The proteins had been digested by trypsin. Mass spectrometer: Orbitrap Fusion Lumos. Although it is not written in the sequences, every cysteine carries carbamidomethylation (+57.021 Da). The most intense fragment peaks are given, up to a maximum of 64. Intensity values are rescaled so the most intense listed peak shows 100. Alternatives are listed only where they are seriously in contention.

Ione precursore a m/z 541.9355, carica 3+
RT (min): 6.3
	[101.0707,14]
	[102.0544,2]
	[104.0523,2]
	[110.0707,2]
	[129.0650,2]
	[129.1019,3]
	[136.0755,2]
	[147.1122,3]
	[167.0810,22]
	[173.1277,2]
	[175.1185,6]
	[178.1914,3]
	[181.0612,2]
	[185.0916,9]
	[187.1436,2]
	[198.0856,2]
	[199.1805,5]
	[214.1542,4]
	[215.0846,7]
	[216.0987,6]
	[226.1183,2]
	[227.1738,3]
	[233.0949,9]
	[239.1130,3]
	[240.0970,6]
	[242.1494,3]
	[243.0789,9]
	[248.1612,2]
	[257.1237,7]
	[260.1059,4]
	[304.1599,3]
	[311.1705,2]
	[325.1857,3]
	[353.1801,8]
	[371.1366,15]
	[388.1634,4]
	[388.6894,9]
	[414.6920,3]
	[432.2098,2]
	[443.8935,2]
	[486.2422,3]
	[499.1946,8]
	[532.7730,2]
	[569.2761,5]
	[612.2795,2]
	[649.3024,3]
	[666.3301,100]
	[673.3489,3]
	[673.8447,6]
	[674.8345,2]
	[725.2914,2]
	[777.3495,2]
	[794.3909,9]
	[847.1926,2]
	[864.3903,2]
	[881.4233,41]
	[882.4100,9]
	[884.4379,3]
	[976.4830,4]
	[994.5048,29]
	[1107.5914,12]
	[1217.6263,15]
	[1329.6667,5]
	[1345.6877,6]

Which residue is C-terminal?
Residue: arginine (R).

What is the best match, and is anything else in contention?
EMQQLLSQPQHER
Assignment confidence: firm, 99%
Alternatives: none found

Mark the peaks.
175.12 [y1], 304.16 [y2], 569.28 [y4], 666.33 [y5], 794.39 [y6], 881.42 [y7], 994.50 [y8], 1107.59 [y9], 649.30 [y5-NH3], 777.35 [y6-NH3], 388.69 [y6-H2O++], 864.39 [y7-NH3], 432.21 [y7-H2O++], 976.48 [y8-H2O], 1217.63 [y10-H2O], 1345.69 [y11-H2O], 673.35 [y11-H2O++], 673.84 [y11-NH3++], 243.08 [b2-H2O], 371.14 [b3-H2O], 499.19 [b4-H2O], 612.28 [b5-H2O], 102.05 [a1], 233.09 [a2], 198.09 [int. SQ-H2O], 199.18 [int. LL-CO], 214.15 [int. QL-CO], 216.10 [int. SQ], 226.12 [int. QP], 227.17 [int. LL], 242.15 [int. QL], 257.12 [int. QQ], 260.11 [int. MQ], 388.16 [int. MQQ], 101.07 [immonium Q], 104.05 [immonium M], 110.07 [immonium H]

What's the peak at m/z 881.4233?
Peak at m/z 881.4233, assigned y7: the last 7 residues (SQPQHER), charge 1+.

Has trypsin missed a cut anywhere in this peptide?
No site was missed.

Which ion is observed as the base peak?
m/z 666.3301 is y5: the last 5 residues (PQHER), charge 1+.